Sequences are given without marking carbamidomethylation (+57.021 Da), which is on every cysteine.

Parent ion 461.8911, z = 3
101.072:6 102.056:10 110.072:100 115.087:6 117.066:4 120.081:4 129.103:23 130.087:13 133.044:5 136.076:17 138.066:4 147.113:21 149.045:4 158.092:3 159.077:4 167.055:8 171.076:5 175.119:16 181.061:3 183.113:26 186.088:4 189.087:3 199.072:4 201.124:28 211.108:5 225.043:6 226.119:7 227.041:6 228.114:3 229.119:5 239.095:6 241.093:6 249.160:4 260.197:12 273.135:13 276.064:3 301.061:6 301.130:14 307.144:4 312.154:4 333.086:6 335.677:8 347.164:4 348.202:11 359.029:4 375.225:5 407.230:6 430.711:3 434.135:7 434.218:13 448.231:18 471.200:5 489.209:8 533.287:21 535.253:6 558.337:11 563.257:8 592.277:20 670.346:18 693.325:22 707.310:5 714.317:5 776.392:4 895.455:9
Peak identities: {"y1": 175.119, "y3": 434.218, "y4": 533.287, "y5": 670.346, "y5++": 335.677, "y7": 895.455, "y7++": 448.231, "b2": 301.130, "b4": 489.209, "b6": 714.317, "y1-NH3": 158.092, "b4-H2O": 471.200, "a2": 273.135, "int(ST-H2O)": 171.076, "int(ST)": 189.087, "int(PQ)": 226.119, "imm(Q)": 101.072, "imm(H)": 110.072, "imm(C(cam))": 133.044, "imm(Y)": 136.076}
Match: HYSTPQHVCVR
Posterior probability: 99%
Next best: none in contention
Molecular formula: C59H90N20O17S; Precursor error: +0.1 ppm; Explained intensity: 45%; Backbone bonds with an ion: 6 of 10; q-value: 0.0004; Order not shown by the fragments: H1-Y2, S3-T4, P5-Q6, C9-V10

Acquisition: Protease: trypsin. Precursor fragmentation: HCD.